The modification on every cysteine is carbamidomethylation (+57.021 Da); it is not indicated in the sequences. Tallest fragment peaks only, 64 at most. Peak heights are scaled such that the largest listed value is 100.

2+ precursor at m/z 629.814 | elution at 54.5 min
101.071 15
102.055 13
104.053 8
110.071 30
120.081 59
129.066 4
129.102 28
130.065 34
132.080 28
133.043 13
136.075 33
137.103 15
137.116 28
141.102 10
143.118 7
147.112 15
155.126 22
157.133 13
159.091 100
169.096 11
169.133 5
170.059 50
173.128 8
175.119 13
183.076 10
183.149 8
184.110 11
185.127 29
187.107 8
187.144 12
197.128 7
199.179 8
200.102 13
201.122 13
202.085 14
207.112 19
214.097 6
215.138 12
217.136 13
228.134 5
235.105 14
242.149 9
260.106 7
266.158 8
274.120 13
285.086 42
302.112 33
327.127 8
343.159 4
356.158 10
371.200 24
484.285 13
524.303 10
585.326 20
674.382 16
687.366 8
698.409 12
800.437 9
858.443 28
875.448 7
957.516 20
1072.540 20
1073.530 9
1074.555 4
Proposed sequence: WDVCLTLSEK[Label:13C(6)15N(2)] - almost certain
Intensity explained: 33%
Backbone bonds with an ion: 8 of 9
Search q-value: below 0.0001
Protein: DNA topoisomerase 2-beta (TOP2B, Q02880)
Organism: Homo sapiens
Order not shown by the fragments: S8-E9
Ions assigned:
- 155.126: y1+
- 371.200: y3+
- 484.285: y4+
- 585.326: y5+
- 698.409: y6+
- 858.443: y7+
- 957.516: y8+
- 1072.540: y9+
- 302.112: b2+
- 137.116: y1-H2O+
- 266.158: y2-H2O+
- 274.120: a2+
- 102.055: Imm-E
- 133.043: Imm-C(cam)
- 159.091: Imm-W

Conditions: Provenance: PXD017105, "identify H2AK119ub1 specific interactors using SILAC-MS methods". Organism: Homo sapiens. The study seeks nuclear proteins that bind specifically to nucleosomes carrying H2A lysine 119 monoubiquitination. Immobilised unmodified H2A or H2AK119ub1 mononucleosomes were incubated with SILAC light or heavy 293T nuclear extracts, and the pull-downs were combined and analysed in forward and label-swapped reverse experiments, each in duplicate. Sample conditions: strain: HEK293T; material: nuclear extract pull-down; extract: mononucleosome pull-down, in-gel digest; bait: H2AK119ub1 mononucleosome and unmodified H2A mononucleosome mixed. For digestion, trypsin was used. Which instrument and fragmentation? Q Exactive and HCD.